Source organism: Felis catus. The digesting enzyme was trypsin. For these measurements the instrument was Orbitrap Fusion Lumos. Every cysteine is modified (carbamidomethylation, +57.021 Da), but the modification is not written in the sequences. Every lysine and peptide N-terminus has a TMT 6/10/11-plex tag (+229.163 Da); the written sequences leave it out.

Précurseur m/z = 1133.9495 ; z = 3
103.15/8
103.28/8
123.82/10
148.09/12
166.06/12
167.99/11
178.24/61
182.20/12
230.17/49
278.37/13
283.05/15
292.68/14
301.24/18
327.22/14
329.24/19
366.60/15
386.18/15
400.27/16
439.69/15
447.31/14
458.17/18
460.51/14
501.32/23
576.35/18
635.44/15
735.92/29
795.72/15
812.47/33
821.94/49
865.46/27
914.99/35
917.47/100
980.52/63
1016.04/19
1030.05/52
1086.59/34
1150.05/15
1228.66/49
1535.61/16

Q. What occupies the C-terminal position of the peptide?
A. That is lysine (K).

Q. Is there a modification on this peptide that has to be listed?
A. None.

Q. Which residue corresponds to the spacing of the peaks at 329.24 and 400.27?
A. Here the gap is 71.03, a match for alanine (A) with its residue mass of 71.04.

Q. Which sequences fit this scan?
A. VATPVDWKDGDSVMVLPTIPEDEAK
Assignment confidence: 99%

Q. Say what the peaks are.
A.
447.31,y2
576.35,y3
917.47,y6
1228.66,y9
329.24,b1
400.27,b2
501.32,b3
812.47,b6
735.92,b9++
821.94,b11++
865.46,b12++
914.99,b13++
980.52,b14++
1030.05,b15++
1086.59,b16++
301.24,a1
230.17,cleaved tag

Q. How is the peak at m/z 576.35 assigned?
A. Assignment for m/z 576.35: y3, i.e. the last 3 residues (EAK), charge 1+.

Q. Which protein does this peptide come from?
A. Peroxiredoxin-6 (PRDX6, A0ABI7WE97), residues 197 to 221.

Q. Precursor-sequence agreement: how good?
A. Against the calculated m/z of 1133.9490, the error is +0.4 ppm.

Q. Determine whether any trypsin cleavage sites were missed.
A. The peptide has 1, after K8.